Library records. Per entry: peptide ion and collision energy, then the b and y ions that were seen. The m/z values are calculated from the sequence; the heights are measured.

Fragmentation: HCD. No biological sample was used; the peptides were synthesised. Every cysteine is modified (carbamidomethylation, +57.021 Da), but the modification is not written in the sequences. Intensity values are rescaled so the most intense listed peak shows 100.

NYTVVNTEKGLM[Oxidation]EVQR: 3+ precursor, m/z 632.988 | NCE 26
175.119, 1.68 y1
278.114, 18.95 b2
303.178, 0.56 y2
379.161, 5.08 b3
478.230, 0.87 b4
488.766, 0.97 y8++
531.289, 0.63 y4
553.287, 1.99 y9++
577.298, 1.56 b5
603.811, 4.55 y10++
660.832, 25.73 y11++
710.367, 44.90 y12++
759.901, 31.67 y13++
791.408, 0.63 y6
810.425, 100.00 y14++
848.429, 6.10 y7
891.956, 3.46 y15++
976.524, 2.01 y8
1105.567, 0.63 y9

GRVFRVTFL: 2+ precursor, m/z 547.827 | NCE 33
132.102, 39.65 y1
214.130, 39.26 b2
279.170, 78.22 y2
308.688, 49.95 b5++
313.198, 8.17 b3
358.222, 10.63 b6++
380.218, 6.08 y3
391.732, 8.01 y6++
408.746, 27.59 b7++
441.266, 2.47 y7++
460.267, 20.21 b4
482.280, 31.71 b8++
519.316, 14.31 y8++
616.368, 3.04 b5
635.388, 16.49 y5
782.456, 67.48 y6
881.524, 100.00 y7

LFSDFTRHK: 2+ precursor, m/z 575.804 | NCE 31
147.113, 19.86 y1
261.160, 20.76 b2
445.728, 22.17 y7++
463.219, 20.19 b4
502.751, 3.38 b8++
519.262, 38.21 y8++
541.320, 5.68 y4
688.389, 20.73 y5
803.416, 14.40 y6
867.436, 6.42 b7
890.448, 100.00 y7
1004.495, 4.92 b8
1037.516, 18.05 y8

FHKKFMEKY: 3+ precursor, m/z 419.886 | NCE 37
182.081, 47.05 y1
271.166, 15.28 b4++
285.135, 100.00 b2
310.176, 45.92 y2
344.700, 3.19 b5++
410.220, 6.65 b6++
413.230, 6.67 b3
423.215, 1.27 y6++
439.219, 14.73 y3
487.262, 3.77 y7++
538.789, 1.71 b8++
541.325, 9.74 b4
555.792, 6.12 y8++
570.259, 12.79 y4
688.393, 3.42 b5
717.328, 6.65 y5
819.433, 2.28 b6
845.423, 7.45 y6
948.476, 1.89 b7
973.518, 2.84 y7

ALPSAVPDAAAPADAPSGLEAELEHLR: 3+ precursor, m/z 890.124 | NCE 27
175.119, 1.58 y1
185.128, 2.36 b2
282.181, 0.58 b3
288.203, 1.04 y2
369.213, 0.87 b4
425.262, 2.72 y3
434.238, 0.49 y7++
440.250, 8.64 b5
539.319, 22.01 b6
554.305, 1.97 y4
555.301, 0.93 y9++
583.812, 0.79 y10++
627.328, 0.26 y11++
636.372, 0.27 b7
667.389, 2.23 y5
675.854, 7.54 y12++
711.373, 4.28 y13++
768.886, 0.84 y14++
796.431, 1.83 y6
822.436, 0.55 b9
852.931, 26.05 y16++
867.468, 3.11 y7
888.450, 8.34 y17++
893.473, 0.71 b10
923.968, 3.63 y18++
959.487, 4.84 y19++
996.511, 3.89 y8
1017.000, 1.71 y20++
1065.527, 100.00 y21++
1109.595, 0.90 y9
1115.061, 6.26 y22++
1150.579, 1.74 y23++
1166.616, 1.68 y10
1194.095, 1.34 y24++
1242.622, 4.43 y25++
1253.648, 1.49 y11
1350.701, 11.77 y12
1421.738, 5.26 y13
1536.765, 1.73 y14
1607.802, 0.69 y15
1704.855, 10.46 y16
1775.892, 0.92 y17

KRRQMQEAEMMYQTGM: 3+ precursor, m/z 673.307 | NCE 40
150.058, 48.80 y1
207.080, 33.52 y2
308.127, 10.28 y3
350.705, 1.62 b5++
414.735, 2.58 b6++
441.304, 2.06 b3
479.256, 14.98 b7++
514.775, 7.44 b8++
579.296, 100.00 b9++
644.816, 56.25 b10++
710.336, 47.12 b11++
791.868, 13.18 b12++
855.897, 7.57 b13++

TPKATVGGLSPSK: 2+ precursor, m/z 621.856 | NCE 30
147.113, 16.92 y1
199.108, 18.74 b2
234.145, 8.31 y2
327.203, 16.89 b3
331.198, 69.58 y3
398.240, 19.34 b4
418.230, 15.36 y4
499.287, 10.36 b5
522.806, 100.00 y11++
571.332, 60.50 y12++
588.335, 9.25 y6
598.356, 14.64 b6
645.357, 43.24 y7
744.425, 23.75 y8
825.483, 8.38 b9
845.473, 57.18 y9
912.515, 23.99 b10
916.510, 62.21 y10
1044.605, 29.39 y11

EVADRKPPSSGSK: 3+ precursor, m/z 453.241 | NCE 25
147.113, 17.61 y1
229.118, 15.76 b2
330.172, 72.07 y7++
465.230, 7.12 y5
472.270, 43.38 y9++
529.783, 14.83 y10++
562.283, 42.60 y6
565.302, 100.00 y11++
606.304, 36.50 b12++
614.836, 17.77 y12++
659.336, 30.10 y7
699.378, 16.21 b6

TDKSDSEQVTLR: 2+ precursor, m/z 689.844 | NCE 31
175.119, 10.05 y1
217.082, 6.18 b2
288.203, 4.43 y2
345.177, 7.10 b3
389.251, 16.37 y3
432.209, 12.33 b4
446.188, 0.94 b8++
488.319, 8.92 y4
547.236, 11.72 b5
581.807, 67.43 y10++
616.378, 16.06 y5
634.268, 2.59 b6
639.320, 15.94 y11++
745.420, 10.80 y6
763.310, 2.10 b7
832.452, 35.35 y7
891.369, 2.15 b8
947.479, 40.80 y8
990.437, 3.80 b9
1034.511, 100.00 y9
1091.485, 1.15 b10
1162.606, 7.65 y10
1204.569, 0.90 b11
1277.633, 0.62 y11

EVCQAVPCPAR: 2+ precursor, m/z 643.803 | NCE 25
175.119, 22.58 y1
229.118, 76.07 b2
246.156, 1.39 y2
343.209, 5.72 y3
389.149, 2.67 b3
503.239, 2.13 y4
517.208, 1.79 b4
529.747, 12.92 y9++
579.281, 4.53 y10++
588.245, 19.51 b5
600.292, 100.00 y5
687.313, 10.99 b6
699.361, 19.79 y6
770.398, 15.80 y7
898.456, 11.49 y8
944.396, 1.97 b8
1041.449, 2.11 b9
1112.486, 6.20 b10